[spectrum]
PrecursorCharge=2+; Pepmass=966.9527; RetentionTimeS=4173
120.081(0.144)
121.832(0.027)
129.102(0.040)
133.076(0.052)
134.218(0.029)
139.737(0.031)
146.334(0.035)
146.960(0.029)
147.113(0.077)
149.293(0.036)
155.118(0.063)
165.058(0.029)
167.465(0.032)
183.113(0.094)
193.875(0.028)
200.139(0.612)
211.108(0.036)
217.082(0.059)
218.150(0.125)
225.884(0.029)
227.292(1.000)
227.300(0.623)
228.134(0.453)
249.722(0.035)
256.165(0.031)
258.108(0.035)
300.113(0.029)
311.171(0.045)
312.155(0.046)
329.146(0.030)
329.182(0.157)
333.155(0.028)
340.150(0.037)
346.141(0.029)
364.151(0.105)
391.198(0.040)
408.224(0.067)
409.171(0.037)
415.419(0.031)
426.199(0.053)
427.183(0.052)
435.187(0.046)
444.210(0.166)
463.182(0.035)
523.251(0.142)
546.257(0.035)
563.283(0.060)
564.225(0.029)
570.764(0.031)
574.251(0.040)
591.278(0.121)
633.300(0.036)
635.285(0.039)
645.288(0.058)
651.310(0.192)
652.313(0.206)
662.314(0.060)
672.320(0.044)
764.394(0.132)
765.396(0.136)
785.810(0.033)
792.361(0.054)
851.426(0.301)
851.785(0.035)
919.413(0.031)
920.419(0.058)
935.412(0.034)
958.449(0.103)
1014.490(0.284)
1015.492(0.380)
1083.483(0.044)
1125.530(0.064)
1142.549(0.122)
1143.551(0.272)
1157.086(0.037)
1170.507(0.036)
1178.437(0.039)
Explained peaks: y1 = 147.113 | y2 = 218.150 | y3 = 408.224 | y4 = 523.251 | y5 = 651.310 | y6 = 764.394 | y7 = 851.426 | y8 = 1014.490 | y9 = 1142.549 | b2 = 228.134 | b3 = 329.182 | b4 = 444.210 | b5 = 591.278 | b6 = 662.314 | b8 = 919.413 | y1-H2O = 129.102 | y3-NH3 = 391.198 | y5-H2O = 633.300 | y9-NH3 = 1125.530 | b2-NH3 = 211.108 | b3-H2O = 311.171 | b3-NH3 = 312.155 | b4-H2O = 426.199 | b4-NH3 = 427.183 | b5-NH3 = 574.251 | b6-NH3 = 645.288 | a2 = 200.139 | a5 = 563.283 | TD internal = 217.082 | EQ internal = 258.108 | AEQ internal = 329.146 | TDF-H2O internal = 346.141 | TDF internal = 364.151 | TDFA internal = 435.187 | DFAE internal = 463.182 | imm. F = 120.081
Suggested sequence: NLTDFAEQYSIQDW(kyn)AK
Confidence: 0.90
Mods: oxidation to kynurenine on W14 | Formula: C86H125N21O30 | Mass error: +0.4 ppm | Intensity explained: 51% | Bond coverage: 14 of 15 | Organism: Homo sapiens

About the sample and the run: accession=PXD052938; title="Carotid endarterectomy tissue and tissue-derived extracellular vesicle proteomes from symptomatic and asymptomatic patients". Sampled organism(s): Homo sapiens. Enzymatic digestion was performed using trypsin. MS2 spectra: HCD, acquired on Orbitrap Exploris 480.